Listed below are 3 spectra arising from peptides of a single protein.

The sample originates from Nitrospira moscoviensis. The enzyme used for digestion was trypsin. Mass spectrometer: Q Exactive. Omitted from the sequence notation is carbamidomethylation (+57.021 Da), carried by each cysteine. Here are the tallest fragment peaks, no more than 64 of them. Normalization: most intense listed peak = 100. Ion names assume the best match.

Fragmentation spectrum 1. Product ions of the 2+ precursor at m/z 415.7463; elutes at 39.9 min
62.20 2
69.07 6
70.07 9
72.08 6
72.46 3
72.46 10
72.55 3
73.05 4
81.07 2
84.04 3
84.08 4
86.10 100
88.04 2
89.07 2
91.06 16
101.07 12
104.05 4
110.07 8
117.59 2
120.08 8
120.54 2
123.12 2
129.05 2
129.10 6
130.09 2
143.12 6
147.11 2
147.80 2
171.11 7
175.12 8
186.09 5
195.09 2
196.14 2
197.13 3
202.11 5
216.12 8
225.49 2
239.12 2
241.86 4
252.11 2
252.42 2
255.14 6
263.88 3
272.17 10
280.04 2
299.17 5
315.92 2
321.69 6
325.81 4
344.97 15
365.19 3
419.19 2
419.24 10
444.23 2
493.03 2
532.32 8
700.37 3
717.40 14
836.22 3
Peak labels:
175.12  y1 +R
272.17  y2 +P
419.24  y3 +F
532.32  y4 +L
717.40  y6 +GQ
171.11  b2 +IG
299.17  b3 +Q
255.14  y2-NH3
143.12  a2
186.09  internal GQ
70.07  Imm-P
84.04  Imm-Q-NH3
86.10  Imm-L/I
101.07  Imm-Q
120.08  Imm-F
Rank 1: IGQLFPR (confidence 99%)

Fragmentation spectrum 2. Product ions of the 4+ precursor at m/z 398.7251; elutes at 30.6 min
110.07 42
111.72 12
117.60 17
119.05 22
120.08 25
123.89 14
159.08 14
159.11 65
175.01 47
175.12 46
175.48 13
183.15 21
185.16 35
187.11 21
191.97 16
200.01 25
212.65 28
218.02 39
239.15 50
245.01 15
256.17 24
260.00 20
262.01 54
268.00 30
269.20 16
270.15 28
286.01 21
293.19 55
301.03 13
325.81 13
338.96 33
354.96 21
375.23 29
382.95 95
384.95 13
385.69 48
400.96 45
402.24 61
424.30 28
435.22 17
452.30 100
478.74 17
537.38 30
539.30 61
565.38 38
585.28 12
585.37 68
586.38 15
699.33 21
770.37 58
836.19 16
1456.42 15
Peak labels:
175.12  y1 +R
402.24  y4 +GAV
539.30  y5 +H
270.15  y5^2+
699.33  y6 +C
770.37  y7 +A
385.69  y7^2+
435.22  y8^2+ +V
478.74  y9^2+ +S
256.17  b2 +VR
452.30  b4 +PV
565.38  b5 +L
239.15  b2-NH3
120.08  b2-NH3^2+
424.30  a4
537.38  a5
110.07  Imm-H
Rank 1: VRPVLASVACHGAVR (confidence 99%)

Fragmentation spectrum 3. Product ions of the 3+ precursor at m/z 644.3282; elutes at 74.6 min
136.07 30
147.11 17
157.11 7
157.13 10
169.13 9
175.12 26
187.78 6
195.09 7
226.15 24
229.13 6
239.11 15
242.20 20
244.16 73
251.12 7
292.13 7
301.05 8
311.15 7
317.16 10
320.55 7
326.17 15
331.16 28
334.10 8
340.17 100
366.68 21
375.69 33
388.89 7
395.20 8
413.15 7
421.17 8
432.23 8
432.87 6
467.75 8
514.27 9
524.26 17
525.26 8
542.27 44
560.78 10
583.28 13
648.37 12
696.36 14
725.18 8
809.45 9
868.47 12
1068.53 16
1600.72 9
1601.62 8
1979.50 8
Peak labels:
147.11  y1 +K
244.16  y2 +P
648.37  y6
1068.53  y10
239.11  b2 +HT
395.20  b4 +GV
542.27  b5 +F
340.17  b6^2+ +H
375.69  b7^2+ +A
432.23  b8^2+ +I
467.75  b9^2+ +A
560.78  b11^2+ +EG
226.15  y2-H2O
524.26  b5-H2O
331.16  b6-H2O^2+
366.68  b7-H2O^2+
514.27  a5
292.13  internal GSF
136.07  Imm-Y
Rank 1: HTGVFHAIAEGYGSFLPK (confidence 99%)

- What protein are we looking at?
  DNA mismatch repair protein MutL (mutL, A0A0K2GGW3).

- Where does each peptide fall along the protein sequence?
  IGQLFPR (214-220), HTGVFHAIAEGYGSFLPK (266-283), VRPVLASVACHGAVR (529-543).

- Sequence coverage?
  Out of 593 residues, 40; that is 7%.